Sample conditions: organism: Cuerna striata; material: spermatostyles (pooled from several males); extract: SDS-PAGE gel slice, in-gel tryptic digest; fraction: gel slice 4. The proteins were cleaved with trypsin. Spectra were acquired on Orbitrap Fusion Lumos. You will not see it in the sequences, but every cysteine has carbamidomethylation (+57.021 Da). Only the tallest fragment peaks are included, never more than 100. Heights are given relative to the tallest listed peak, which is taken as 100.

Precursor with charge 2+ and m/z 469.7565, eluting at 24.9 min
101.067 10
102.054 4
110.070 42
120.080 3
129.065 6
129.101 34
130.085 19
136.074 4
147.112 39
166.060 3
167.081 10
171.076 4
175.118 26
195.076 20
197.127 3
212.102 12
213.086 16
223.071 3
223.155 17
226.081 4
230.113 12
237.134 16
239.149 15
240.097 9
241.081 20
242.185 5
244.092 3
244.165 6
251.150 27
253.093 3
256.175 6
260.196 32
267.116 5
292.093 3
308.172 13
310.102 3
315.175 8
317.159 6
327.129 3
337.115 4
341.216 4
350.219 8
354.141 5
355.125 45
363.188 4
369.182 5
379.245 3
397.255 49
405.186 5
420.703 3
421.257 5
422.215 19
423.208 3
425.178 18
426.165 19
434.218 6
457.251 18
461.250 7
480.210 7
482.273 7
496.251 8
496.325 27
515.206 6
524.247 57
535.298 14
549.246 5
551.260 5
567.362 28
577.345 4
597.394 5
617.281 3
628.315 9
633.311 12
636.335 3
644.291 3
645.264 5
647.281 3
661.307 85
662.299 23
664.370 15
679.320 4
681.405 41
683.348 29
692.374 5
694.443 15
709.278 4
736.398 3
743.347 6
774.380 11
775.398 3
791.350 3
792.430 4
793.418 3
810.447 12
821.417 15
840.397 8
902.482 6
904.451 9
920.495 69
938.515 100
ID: QENAVHIK (0.99)
PTMs: none; Monoisotopic mass: 937.4981 Da; Intensity explained: 52%; Bonds covered: 7 of 7; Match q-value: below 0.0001; Precursor neutral mass: 937.498 Da; Order taken from the database: none
Annotation: imm. E (102.05); imm. H (110.07); y(1)-H2O (129.10); y(1)-NH3 (130.09); y(1) (147.11); HI-CO internal (223.16); EN-H2O internal (226.08); a(2) (230.11); VH internal (237.13); b(2)-H2O (240.10); b(2)-NH3 (241.08); y(2)-H2O (242.19); EN internal (244.09); HI internal (251.15); y(2) (260.20); AVH internal (308.17); VHI internal (350.22); b(3)-H2O (354.14); b(3)-NH3 (355.13); y(3)-H2O (379.25); y(3) (397.26); AVHI internal (421.26); NAVH internal (422.22); b(4)-H2O (425.18); b(4)-NH3 (426.17); y(4) (496.33); b(5)-H2O (524.25); y(5) (567.36); b(6)-H2O (661.31); b(6) (679.32); y(6) (681.41); y(7)-H2O (792.43); y(7)-NH3 (793.42); y(7) (810.45)